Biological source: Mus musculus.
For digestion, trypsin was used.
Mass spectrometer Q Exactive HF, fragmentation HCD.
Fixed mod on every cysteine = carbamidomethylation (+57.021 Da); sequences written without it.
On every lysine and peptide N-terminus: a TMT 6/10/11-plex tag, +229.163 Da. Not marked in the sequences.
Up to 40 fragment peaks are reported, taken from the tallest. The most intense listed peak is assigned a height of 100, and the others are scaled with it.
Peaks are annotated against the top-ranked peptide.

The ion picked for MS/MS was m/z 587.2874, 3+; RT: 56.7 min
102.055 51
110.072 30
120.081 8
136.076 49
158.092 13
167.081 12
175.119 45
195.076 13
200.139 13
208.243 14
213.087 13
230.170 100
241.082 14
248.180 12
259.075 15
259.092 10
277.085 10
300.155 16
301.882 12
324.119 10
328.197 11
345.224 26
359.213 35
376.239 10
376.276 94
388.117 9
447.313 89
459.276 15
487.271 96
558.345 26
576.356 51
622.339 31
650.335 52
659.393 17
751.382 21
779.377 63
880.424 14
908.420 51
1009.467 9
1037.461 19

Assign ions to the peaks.
102.055	imm E
136.076	imm Y
230.170	cleaved tag
241.082	internal EE-H2O
259.075	internal EM(+15.99)-H2O
259.092	internal EE
277.085	internal EM(+15.99)
359.213	b1
376.276	y1
447.313	y2
459.276	a2
487.271	b2
558.345	y3-H2O
576.356	y3
622.339	a3
650.335	b3
659.393	y4-CH4SO
751.382	a4
779.377	b4
880.424	prec^2
908.420	b5
1009.467	a6
1037.461	b6

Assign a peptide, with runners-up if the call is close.
- EQYEEEM(+15.99)EAK 99%

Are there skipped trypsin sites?
Count: 0.

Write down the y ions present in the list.
y1, y2 and y3.

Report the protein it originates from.
Myosin-6 (Myh6, Q02566), residues 1347 to 1356.

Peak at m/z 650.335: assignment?
At m/z 650.335: b3, corresponding to the first 3 residues (EQY), charge 1+.